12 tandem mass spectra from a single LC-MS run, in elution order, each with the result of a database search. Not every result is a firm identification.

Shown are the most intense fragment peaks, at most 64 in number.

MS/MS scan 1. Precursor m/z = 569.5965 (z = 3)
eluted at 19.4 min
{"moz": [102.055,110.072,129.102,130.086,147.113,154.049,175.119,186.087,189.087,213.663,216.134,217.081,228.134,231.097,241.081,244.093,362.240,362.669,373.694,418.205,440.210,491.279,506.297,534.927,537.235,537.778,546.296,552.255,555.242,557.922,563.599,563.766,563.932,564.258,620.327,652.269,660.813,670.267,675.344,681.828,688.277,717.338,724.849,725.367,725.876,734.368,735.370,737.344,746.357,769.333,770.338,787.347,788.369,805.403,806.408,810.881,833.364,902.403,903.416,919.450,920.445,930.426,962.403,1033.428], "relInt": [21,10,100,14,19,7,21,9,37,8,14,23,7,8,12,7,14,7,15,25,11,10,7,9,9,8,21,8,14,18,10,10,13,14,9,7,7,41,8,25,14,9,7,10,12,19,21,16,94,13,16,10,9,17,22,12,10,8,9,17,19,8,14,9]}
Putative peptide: EEKADDVN[Deamidated]ANEESKK
Certainty: good, 90%
PTMs: deamidation on N8 | Precursor error: +2.0 ppm | Source protein: Lymphatic vessel endothelial hyaluronic acid receptor 1 (Lyve1, Q8BHC0)
Ions assigned: 147.113 (y1), 362.240 (y3), 491.279 (y4), 620.327 (y5), 734.368 (y6), 805.403 (y7), 920.445 (y8), 724.849 (y13^2), 688.277 (b6), 787.347 (b7), 129.102 (y1-18), 130.086 (y1-17), 717.338 (y6-17), 788.369 (y7-17), 903.416 (y8-17), 241.081 (b2-18), 440.210 (b4-18), 555.242 (b5-18), 670.267 (b6-18), 769.333 (b7-18), 102.055 (a1), 231.097 (a2), 563.599 (p-18^3), 563.932 (p-18^3 isotope)

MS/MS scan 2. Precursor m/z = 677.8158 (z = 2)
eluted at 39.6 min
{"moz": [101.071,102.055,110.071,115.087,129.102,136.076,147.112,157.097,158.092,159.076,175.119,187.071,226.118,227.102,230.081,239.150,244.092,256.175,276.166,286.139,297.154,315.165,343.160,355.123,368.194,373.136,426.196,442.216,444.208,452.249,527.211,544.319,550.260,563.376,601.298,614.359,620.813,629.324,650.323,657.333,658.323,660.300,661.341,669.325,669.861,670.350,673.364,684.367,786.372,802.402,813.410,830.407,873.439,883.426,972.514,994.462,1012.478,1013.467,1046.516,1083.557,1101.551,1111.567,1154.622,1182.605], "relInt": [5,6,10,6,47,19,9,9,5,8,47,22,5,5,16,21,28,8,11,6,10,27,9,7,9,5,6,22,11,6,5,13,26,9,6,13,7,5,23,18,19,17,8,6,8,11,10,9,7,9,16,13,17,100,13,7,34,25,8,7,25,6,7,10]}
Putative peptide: GEGVEPQGPEAQ[Deamidated]R
Certainty: good, 85%
Alternatives: GEGVEPQ[Deamidated]GPEAQR, speculative, 15%
PTMs: deamidation on Q12 | Precursor error: +0.7 ppm | Source protein: Periaxin (Prx, O55103)
Ions assigned (best match): 175.119 (y1), 601.298 (y5), 658.323 (y6), 786.372 (y7), 883.426 (y8), 442.216 (y8^2), 1012.478 (y9), 187.071 (b2), 244.092 (b3), 343.160 (b4), 158.092 (y1-17), 994.462 (y9-18), 159.076 (a2), 315.165 (a4), 286.139 (int EGV), 101.071 (immonium Q), 102.055 (immonium E)

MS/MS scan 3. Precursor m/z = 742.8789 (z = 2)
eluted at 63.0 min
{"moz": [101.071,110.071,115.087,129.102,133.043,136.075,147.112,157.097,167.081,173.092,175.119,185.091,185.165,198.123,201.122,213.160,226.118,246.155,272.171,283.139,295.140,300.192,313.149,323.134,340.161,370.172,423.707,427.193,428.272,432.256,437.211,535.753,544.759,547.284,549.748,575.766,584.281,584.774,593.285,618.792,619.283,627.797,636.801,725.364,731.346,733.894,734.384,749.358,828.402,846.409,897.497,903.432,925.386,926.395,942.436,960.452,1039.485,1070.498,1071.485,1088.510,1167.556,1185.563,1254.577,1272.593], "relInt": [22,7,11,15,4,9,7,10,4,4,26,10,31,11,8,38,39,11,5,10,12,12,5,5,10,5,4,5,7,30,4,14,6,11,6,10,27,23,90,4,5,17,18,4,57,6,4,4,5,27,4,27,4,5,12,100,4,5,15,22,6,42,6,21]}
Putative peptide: VLSPQGGPW[Oxidation]DSVAR
Certainty: fair, 70%
Ions assigned: 175.119 (y1), 246.155 (y2), 432.256 (y4), 547.284 (y5), 749.358 (y6), 846.409 (y7), 423.707 (y7^2), 903.432 (y8), 960.452 (y9), 1088.510 (y10), 544.759 (y10^2), 1185.563 (y11), 593.285 (y11^2), 1272.593 (y12), 636.801 (y12^2), 213.160 (b2), 300.192 (b3), 731.346 (y6-18), 828.402 (y7-18), 942.436 (y9-18), 1070.498 (y10-18), 1071.485 (y10-17), 535.753 (y10-18^2), 1167.556 (y11-18), 584.281 (y11-18^2), 584.774 (y11-17^2), 1254.577 (y12-18), 627.797 (y12-18^2), 185.165 (a2), 157.097 (int SP-28), 167.081 (int SP-18), 185.091 (int SP), 198.123 (int PQ-28), 201.122 (int LS), 226.118 (int PQ), 283.139 (int PQG), 295.140 (int SPQ-18), 313.149 (int SPQ), 340.161 (int PQGG), 370.172 (int SPQG), 437.211 (int PQGGP), 101.071 (immonium Q)

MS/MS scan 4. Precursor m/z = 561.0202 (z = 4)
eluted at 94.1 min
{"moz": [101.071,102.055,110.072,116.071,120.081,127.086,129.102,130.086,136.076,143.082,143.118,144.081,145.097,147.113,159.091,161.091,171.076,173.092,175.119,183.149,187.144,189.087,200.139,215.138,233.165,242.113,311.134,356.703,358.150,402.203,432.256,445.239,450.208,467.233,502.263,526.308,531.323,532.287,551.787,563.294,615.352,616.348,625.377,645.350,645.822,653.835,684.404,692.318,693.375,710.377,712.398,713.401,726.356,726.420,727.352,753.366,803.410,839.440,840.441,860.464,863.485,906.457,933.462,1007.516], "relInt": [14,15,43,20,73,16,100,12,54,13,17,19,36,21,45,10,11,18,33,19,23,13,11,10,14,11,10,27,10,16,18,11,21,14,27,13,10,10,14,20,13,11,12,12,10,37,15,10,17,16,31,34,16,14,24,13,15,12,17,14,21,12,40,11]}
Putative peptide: unassigned

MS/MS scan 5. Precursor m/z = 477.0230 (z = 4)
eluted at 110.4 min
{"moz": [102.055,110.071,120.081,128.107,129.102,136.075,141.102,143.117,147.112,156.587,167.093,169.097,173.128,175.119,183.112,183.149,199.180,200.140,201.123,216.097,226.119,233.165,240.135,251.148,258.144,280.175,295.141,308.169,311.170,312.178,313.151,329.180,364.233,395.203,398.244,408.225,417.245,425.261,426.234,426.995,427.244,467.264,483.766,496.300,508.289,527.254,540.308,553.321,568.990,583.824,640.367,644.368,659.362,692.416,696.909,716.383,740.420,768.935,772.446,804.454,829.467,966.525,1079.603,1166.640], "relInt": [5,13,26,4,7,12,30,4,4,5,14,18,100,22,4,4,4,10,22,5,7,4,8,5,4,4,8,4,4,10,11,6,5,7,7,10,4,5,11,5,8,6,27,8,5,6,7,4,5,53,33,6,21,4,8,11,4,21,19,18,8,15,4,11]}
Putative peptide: no peptide assigned

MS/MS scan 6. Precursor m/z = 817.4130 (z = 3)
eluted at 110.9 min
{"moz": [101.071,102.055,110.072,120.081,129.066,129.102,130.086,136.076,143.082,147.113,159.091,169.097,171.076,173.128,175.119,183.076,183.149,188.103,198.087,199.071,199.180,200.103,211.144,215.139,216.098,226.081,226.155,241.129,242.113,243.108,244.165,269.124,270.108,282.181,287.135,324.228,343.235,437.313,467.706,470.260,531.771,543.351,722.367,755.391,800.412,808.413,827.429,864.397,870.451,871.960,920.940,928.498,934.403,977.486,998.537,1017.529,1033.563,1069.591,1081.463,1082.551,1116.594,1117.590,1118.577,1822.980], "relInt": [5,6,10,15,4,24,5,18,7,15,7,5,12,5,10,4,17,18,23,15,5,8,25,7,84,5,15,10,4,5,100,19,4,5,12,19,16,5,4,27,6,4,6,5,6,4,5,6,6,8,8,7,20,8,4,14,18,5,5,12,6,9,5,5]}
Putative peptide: NTAPLIIC[Carbamidomethyl]TELQKS[Phospho]EESIVPK
Certainty: good, 90%
PTMs: carbamidomethylation on C8 and phosphorylation on S14 | Precursor error: -0.2 ppm | Source protein: Erythroid membrane-associated protein (Ermap, Q9JLN5)
Ions assigned: 147.113 (y1), 244.165 (y2), 343.235 (y3), 543.351 (y5), 864.397 (y14^2), 920.940 (y15^2), 977.486 (y16^2), 1082.551 (y18^2), 216.098 (b2), 287.135 (b3), 129.102 (y1-18), 130.086 (y1-17), 226.155 (y2-18), 870.451 (y8-98), 871.960 (y15-98^2), 928.498 (y16-98^2), 1033.563 (y18-98^2), 198.087 (b2-18), 199.071 (b2-17), 269.124 (b3-18), 270.108 (b3-17), 188.103 (a2), 169.097 (int AP), 183.149 (int PL-28), 211.144 (int PL), 282.181 (int APL), 324.228 (int PLI), 437.313 (int PLII), 101.071 (immonium Q), 102.055 (immonium E)

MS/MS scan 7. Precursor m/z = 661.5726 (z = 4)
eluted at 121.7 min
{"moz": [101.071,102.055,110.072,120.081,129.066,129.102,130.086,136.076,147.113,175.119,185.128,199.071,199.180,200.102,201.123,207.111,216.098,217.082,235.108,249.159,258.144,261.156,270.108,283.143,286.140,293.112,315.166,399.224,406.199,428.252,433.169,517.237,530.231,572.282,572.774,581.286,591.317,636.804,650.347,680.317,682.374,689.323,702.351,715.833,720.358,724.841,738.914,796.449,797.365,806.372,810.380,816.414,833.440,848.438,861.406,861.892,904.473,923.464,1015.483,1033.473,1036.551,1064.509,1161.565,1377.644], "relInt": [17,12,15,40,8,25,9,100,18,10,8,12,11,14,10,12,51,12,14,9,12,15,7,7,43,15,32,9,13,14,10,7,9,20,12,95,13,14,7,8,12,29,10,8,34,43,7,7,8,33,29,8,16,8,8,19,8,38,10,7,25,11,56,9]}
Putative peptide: TNVLYELAQYASEPSEQEH[Carbamidomethyl]LHK
Certainty: speculative, 35%
Alternatives: TNVLYELAQYASEPSEQEHLH[Carbamidomethyl]K, speculative, 35%; TNVLYELAQYASEPSEQE[Carbamidomethyl]HLHK, speculative, 5%
Ions assigned (best match): 147.113 (y1), 848.438 (y6), 1064.509 (y8), 1161.565 (y9), 581.286 (y9^2), 1377.644 (y11), 689.323 (y11^2), 724.841 (y12^2), 806.372 (y13^2), 216.098 (b2), 315.166 (b3), 428.252 (b4), 591.317 (b5), 720.358 (b6), 833.440 (b7), 904.473 (b8), 129.102 (y1-18), 130.086 (y1-17), 572.282 (y9-18^2), 572.774 (y9-17^2), 636.804 (y10-18^2), 680.317 (y11-18^2), 715.833 (y12-18^2), 797.365 (y13-18^2), 861.892 (y14-17^2), 199.071 (b2-17), 702.351 (b6-18), 816.414 (b7-17), 185.128 (int LA), 200.102 (int AQ), 207.111 (int YA-28), 217.082 (int SE), 235.108 (int YA), 293.112 (int YE), 406.199 (int LYE), 101.071 (immonium Q), 102.055 (immonium E), 110.072 (immonium H), 136.076 (immonium Y)

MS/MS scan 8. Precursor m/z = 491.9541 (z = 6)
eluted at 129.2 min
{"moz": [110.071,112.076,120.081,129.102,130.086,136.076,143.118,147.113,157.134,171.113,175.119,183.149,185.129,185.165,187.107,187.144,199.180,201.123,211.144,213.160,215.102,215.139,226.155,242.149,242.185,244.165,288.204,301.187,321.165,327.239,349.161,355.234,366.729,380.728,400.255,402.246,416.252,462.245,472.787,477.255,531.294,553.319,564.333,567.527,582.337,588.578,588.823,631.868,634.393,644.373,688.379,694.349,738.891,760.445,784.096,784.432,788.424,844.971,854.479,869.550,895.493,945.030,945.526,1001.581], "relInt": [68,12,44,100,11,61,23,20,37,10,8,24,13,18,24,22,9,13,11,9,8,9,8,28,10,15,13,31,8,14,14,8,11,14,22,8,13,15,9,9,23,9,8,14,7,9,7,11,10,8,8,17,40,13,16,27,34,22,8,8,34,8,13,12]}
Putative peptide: LAGLLKPGGHLVTLVTLRFQHYMVGPK with an M+1 precursor
Certainty: firm, 99%
PTMs: none | Source protein: Indolethylamine N-methyltransferase (Inmt, P40936)
Ions assigned: 147.113 (y1), 244.165 (y2), 301.187 (y3), 400.255 (y4), 531.294 (y5), 738.891 (y12^2), 788.424 (y13^2), 844.971 (y14^2), 895.493 (y15^2), 945.030 (y16^2), 784.096 (y21^3), 185.129 (b2), 242.149 (b3), 355.234 (b4), 472.787 (b10^2), 129.102 (y1-18), 130.086 (y1-17), 226.155 (y2-18), 157.134 (a2), 327.239 (a4), 143.118 (int GL-28), 171.113 (int GL), 185.165 (int LV-28), 187.144 (int TL-28), 201.123 (int VT), 213.160 (int LV), 215.139 (int TL), 242.185 (int LK), 349.161 (int PGGH), 462.245 (int PGGHL), 110.071 (immonium H), 120.081 (immonium F), 136.076 (immonium Y), 784.432 (y21^3 isotope), 945.526 (y16^2 isotope)

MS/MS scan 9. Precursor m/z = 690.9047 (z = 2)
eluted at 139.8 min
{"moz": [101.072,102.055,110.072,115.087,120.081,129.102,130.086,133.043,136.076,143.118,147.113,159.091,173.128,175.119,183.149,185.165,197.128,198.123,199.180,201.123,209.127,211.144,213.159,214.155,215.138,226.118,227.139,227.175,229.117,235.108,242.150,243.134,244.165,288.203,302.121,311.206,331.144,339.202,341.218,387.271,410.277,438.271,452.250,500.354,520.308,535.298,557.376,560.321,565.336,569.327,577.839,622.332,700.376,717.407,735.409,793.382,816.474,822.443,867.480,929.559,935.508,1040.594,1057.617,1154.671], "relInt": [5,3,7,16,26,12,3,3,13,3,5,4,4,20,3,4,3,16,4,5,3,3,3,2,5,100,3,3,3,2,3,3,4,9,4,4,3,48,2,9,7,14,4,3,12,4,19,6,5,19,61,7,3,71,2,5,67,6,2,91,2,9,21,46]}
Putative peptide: [Formyl]-VVPQLVC[Carbamidomethyl]GLVLR
Certainty: good, 85%
PTMs: formylation on the N-terminus and carbamidomethylation on C7 | Precursor error: -0.8 ppm | Source protein: Pulmonary surfactant-associated protein B (Sftpb, P50405)
Ions assigned: 175.119 (y1), 288.203 (y2), 387.271 (y3), 500.354 (y4), 557.376 (y5), 717.407 (y6), 816.474 (y7), 929.559 (y8), 1057.617 (y9), 1154.671 (y10), 577.839 (y10^2), 227.139 (b2), 452.250 (b4), 565.336 (b5), 700.376 (y6-17), 1040.594 (y9-17), 569.327 (y10-17^2), 209.127 (b2-18), 185.165 (int LV-28), 197.128 (int VP), 198.123 (int PQ-28), 213.159 (int LV), 214.155 (int QL-28), 226.118 (int PQ), 242.150 (int QL), 331.144 (int C[Carbamidomethyl]GL), 339.202 (int PQL), 341.218 (int QLV), 438.271 (int VPQL), 101.072 (immonium Q), 133.043 (immonium C(cam))

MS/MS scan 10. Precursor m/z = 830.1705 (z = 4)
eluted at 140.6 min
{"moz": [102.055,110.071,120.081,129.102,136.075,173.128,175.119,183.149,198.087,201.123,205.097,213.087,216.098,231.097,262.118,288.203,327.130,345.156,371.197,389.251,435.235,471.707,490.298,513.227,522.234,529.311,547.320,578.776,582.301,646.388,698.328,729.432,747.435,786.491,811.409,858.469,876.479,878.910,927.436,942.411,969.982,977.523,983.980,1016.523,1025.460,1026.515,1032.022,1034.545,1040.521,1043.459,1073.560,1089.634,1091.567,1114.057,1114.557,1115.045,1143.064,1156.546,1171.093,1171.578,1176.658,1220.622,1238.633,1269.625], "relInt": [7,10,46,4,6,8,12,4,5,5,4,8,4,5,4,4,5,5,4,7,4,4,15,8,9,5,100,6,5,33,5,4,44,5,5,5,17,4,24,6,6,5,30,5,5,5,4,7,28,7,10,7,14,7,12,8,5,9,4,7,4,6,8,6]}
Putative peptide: PLSHFNMDTLLMTTHNLLFGGTETVGTTLR
Certainty: firm, 99%
PTMs: none | Precursor error: -1.7 ppm | Source protein: Cytochrome P450 2F2 (Cyp2f2, P33267) | Cleavage: one end was not made by the enzyme
Ions assigned: 175.119 (y1), 288.203 (y2), 389.251 (y3), 490.298 (y4), 547.320 (y5), 646.388 (y6), 747.435 (y7), 876.479 (y8), 977.523 (y9), 1034.545 (y10), 1091.567 (y11), 1238.633 (y12), 435.235 (b4), 582.301 (b5), 942.411 (b8), 471.707 (b8^2), 1043.459 (b9), 522.234 (b9^2), 1156.546 (b10), 578.776 (b10^2), 1269.625 (b11), 927.436 (b16^2), 983.980 (b17^2), 1040.521 (b18^2), 1114.057 (b19^2), 529.311 (y5-18), 729.432 (y7-18), 1073.560 (y11-18), 1220.622 (y12-18), 1025.460 (b9-18), 513.227 (b9-18^2), 183.149 (a2), 173.128 (int LS-28), 198.087 (int GGT-18), 201.123 (int LS), 205.097 (int FG), 213.087 (int TE-18), 216.098 (int GGT), 231.097 (int TE), 262.118 (int FN), 102.055 (immonium E), 110.071 (immonium H), 120.081 (immonium F), 1114.557 (b19^2 isotope)

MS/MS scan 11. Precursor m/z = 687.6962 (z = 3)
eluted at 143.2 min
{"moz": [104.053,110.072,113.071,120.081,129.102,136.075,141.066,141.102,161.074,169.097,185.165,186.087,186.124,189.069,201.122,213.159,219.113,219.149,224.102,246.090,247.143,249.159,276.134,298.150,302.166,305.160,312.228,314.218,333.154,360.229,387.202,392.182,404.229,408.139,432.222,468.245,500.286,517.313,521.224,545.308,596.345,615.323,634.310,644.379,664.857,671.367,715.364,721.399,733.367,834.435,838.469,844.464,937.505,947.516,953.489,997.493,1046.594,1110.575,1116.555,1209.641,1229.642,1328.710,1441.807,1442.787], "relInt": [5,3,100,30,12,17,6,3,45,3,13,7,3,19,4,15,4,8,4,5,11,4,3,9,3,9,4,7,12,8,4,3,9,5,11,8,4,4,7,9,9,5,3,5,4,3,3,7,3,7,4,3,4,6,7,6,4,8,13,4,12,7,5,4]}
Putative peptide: GMGGAFVLVLYDEIKK[Carbamidomethyl]YT
Certainty: fair, 70%
Ions assigned: 468.245 (y3), 596.345 (y4), 838.469 (y6), 953.489 (y7), 1116.555 (y8), 1229.642 (y9), 615.323 (y9^2), 1328.710 (y10), 664.857 (y10^2), 1441.807 (y11), 721.399 (y11^2), 844.464 (y13^2), 189.069 (b2), 246.090 (b3), 521.224 (b6), 733.367 (b8), 715.364 (b8-18), 161.074 (a2), 186.087 (int GGA), 276.134 (int GAF), 312.228 (int VLV), 333.154 (int GGAF), 360.229 (int FVL), 392.182 (int LYD), 408.139 (int YDE), 104.053 (immonium M), 120.081 (immonium F), 136.075 (immonium Y)

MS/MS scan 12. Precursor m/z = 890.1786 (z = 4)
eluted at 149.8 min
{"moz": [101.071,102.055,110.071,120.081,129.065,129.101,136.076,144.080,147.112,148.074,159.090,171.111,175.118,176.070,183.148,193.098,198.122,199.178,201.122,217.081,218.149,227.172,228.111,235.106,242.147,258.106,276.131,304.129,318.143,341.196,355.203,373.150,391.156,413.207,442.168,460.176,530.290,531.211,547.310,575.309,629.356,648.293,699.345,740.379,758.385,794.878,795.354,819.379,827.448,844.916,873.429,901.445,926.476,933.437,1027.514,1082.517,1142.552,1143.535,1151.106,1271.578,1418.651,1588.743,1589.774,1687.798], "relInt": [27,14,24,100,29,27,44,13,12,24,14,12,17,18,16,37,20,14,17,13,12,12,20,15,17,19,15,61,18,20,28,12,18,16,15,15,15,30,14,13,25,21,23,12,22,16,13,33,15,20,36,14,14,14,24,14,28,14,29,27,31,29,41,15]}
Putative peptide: [Formyl]-FQSSAVM[Oxidation]ALQEASEAYLVGLFEDTNLC[Carbamidomethyl]AIHAK
Certainty: tentative, 40%
Ions assigned: 147.112 (y1), 218.149 (y2), 355.203 (y3), 699.345 (y6), 926.476 (y8), 1142.552 (y10), 1271.578 (y11), 1418.651 (y12), 1588.743 (y14), 794.878 (y14^2), 1082.517 (y19^2), 1027.514 (y28^3), 176.070 (b1), 304.129 (b2), 391.156 (b3), 648.293 (b6), 129.101 (y1-18), 201.122 (y2-17), 373.150 (b3-18), 460.176 (b4-18), 531.211 (b5-18), 148.074 (a1), 276.131 (a2), 171.111 (int AV), 217.081 (int SE), 235.106 (int AY), 242.147 (int LQ), 258.106 (int QE), 318.143 (int AVM[Oxidation]), 101.071 (immonium Q), 102.055 (immonium E), 110.071 (immonium H), 120.081 (immonium F), 136.076 (immonium Y)

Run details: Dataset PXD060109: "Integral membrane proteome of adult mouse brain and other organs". Taxonomy: Mus musculus. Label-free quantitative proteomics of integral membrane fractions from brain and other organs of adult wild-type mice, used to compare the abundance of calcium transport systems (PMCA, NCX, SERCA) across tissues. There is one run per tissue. Sample details: genotype: wild type; material: lung; extract: integral membrane fraction (carbonate-extracted); time: adult. The proteins had been digested by trypsin.